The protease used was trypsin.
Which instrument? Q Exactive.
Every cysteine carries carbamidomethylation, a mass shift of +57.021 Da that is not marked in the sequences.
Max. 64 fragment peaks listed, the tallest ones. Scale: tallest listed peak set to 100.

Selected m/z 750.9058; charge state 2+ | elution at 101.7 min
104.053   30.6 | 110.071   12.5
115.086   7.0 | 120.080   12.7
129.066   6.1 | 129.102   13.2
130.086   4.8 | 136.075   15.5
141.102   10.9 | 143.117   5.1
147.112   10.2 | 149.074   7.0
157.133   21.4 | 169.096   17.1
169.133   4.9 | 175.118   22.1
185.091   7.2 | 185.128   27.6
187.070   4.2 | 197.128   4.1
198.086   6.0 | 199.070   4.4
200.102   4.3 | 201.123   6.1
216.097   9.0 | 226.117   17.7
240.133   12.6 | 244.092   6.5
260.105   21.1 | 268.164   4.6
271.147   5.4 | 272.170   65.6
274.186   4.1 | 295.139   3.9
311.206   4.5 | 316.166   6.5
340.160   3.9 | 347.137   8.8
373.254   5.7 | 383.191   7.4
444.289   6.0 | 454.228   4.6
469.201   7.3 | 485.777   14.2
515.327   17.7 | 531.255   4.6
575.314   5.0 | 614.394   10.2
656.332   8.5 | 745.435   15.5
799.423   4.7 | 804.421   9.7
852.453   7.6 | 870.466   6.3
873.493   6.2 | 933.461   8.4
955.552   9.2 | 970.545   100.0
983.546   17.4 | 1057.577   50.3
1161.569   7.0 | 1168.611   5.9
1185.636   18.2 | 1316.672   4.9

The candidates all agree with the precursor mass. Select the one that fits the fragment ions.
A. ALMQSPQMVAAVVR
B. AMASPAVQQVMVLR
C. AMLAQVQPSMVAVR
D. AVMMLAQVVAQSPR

It's A: ALMQSPQMVAAVVR.

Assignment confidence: firm, 99%
Interpreted peaks: 104.053 [imm(M)], 157.133 [a2], 175.118 [y1], 185.091 [int. SP], 185.128 [b2], 198.086 [int. QS-18], 216.097 [int. QS], 226.117 [int. PQ], 260.105 [int. MQ], 274.186 [y2], 316.166 [b3], 347.137 [int. MQS], 373.254 [y3], 444.289 [y4], 485.777 [y9(2+)], 515.327 [y5], 531.255 [b5], 614.394 [y6], 745.435 [y7], 873.493 [y8], 970.545 [y9], 1057.577 [y10], 1168.611 [y11-17], 1185.636 [y11], 1316.672 [y12]